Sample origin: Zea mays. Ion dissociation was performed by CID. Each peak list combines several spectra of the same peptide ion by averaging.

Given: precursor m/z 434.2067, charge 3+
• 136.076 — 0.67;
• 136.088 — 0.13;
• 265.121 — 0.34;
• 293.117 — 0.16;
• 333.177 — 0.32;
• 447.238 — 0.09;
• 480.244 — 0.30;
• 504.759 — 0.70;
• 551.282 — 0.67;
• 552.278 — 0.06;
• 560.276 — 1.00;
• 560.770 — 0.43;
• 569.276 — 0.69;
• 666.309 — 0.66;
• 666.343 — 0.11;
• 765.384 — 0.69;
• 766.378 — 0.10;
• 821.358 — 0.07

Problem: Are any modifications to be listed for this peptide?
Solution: Nope.

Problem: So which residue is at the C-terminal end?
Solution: Lysine, i.e. K.

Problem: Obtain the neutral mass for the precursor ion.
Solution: 1299.598 Da, found by subtracting 1.00728 from the m/z and multiplying the difference by 3.

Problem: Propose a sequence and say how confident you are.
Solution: YEDKVDAFGEK (confidence 99%)

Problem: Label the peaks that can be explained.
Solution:
mz,ion
136.076,immonium Y
265.121,a2
293.117,b2
333.177,y3
447.238,y8^2+
480.244,y4
504.759,y9^2+
551.282,y5
552.278,y5 iso1
560.276,y10-H2O^2+
560.770,y10-NH3^2+
569.276,y10^2+
666.309,y6
765.384,y7
766.378,y7 iso1
821.358,b7

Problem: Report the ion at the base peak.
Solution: The peak at m/z 560.276 comes from y10-H2O^2+, that is, the last 10 residues (EDKVDAFGEK), charge 2+ after loss of water.

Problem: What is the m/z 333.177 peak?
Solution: m/z 333.177 is assigned as y3, that is, the last 3 residues (GEK), charge 1+.

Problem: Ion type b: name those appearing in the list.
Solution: b2 and b7.

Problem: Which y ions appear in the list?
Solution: y3, y4, y5, y6, y7, y8, y9 and y10.